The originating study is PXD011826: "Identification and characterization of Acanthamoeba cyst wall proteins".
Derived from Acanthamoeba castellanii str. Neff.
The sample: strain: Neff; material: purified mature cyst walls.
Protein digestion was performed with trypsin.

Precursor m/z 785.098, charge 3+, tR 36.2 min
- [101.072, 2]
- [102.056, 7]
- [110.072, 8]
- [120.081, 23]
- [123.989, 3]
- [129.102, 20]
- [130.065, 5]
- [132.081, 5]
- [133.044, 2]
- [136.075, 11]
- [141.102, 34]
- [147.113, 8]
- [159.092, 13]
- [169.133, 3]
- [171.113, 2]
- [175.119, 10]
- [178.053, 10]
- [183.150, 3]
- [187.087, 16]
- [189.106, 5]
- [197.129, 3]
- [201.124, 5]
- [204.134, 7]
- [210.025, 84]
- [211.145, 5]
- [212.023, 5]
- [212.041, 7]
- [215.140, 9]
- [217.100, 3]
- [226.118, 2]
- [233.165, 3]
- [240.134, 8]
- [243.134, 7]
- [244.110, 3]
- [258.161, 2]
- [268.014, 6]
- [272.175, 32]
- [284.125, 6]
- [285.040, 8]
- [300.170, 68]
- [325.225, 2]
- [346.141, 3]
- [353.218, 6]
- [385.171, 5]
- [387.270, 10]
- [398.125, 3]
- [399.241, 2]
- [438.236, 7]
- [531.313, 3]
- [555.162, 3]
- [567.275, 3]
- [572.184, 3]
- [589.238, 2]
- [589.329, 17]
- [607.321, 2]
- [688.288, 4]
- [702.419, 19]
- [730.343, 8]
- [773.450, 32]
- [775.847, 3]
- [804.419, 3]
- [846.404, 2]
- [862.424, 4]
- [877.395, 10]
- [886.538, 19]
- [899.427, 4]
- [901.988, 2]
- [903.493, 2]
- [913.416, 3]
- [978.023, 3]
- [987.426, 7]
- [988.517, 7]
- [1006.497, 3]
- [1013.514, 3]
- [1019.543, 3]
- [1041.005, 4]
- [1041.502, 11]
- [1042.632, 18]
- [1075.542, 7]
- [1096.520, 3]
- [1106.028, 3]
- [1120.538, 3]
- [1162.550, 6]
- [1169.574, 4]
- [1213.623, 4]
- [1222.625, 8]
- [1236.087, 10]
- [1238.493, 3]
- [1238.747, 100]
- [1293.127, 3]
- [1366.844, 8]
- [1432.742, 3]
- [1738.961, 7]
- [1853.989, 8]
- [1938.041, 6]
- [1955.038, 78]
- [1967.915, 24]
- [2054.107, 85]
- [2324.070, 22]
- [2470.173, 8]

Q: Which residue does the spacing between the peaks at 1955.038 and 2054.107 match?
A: They sit 99.069 apart, and that matches valine (V) (residue mass 99.068).

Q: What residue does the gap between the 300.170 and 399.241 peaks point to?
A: A gap of 99.071 fits valine (V), residue mass 99.068.

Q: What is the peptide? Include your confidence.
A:
#1 LWVTDENEKPVGVLALSDVIR (0.99)

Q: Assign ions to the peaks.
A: 175.119 = y1+ | 387.270 = y3+ | 589.329 = y5+ | 702.419 = y6+ | 773.450 = y7+ | 886.538 = y8+ | 1042.632 = y10+ | 1238.747 = y12+ | 1366.844 = y13+ | 1738.961 = y16+ | 1853.989 = y17+ | 1955.038 = y18+ | 978.023 = y18++ | 2054.107 = y19+ | 300.170 = b2+ | 399.241 = b3+ | 272.175 = a2+ | 169.133 = internal PV-CO | 197.129 = internal PV | 201.124 = internal VT | 325.225 = internal KPV | 353.218 = internal PVGV | 102.056 = imm(E) | 159.092 = imm(W)

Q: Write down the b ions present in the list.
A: b2 and b3.